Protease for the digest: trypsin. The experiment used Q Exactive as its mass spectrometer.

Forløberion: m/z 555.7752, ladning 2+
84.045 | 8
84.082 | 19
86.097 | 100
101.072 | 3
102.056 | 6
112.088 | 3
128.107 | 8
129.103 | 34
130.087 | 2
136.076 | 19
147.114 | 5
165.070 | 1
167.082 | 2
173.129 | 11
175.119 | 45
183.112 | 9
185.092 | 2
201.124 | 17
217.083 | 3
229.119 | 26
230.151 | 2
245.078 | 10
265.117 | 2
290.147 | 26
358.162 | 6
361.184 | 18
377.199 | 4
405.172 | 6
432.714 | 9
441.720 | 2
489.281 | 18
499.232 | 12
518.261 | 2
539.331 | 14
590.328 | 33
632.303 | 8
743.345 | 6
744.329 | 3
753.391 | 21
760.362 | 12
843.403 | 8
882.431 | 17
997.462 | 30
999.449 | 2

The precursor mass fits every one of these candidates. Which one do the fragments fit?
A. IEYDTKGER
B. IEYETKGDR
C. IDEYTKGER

C - IDEYTKGER.

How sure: 0.99
Annotated peaks:
- imm. L/I, 86.097
- y1, 175.119
- y5, 590.328
- y8, 997.462
- b2, 229.119
- y6, 753.391
- imm. K-NH3, 84.082
- imm. Y, 136.076
- y4, 489.281
- y3, 361.184
- a2, 201.124
- y7, 882.431
- y8^2, 499.232
- int. DE, 245.078
- y7-H2O^2, 432.714
- imm. E-H2O, 84.045
- imm. E, 102.056
- b3, 358.162
- y6^2, 377.199
- imm. R-NH3, 112.088
- int. DE-CO, 217.083
- y7^2, 441.720
- int. YT, 265.117
- int. TK, 230.151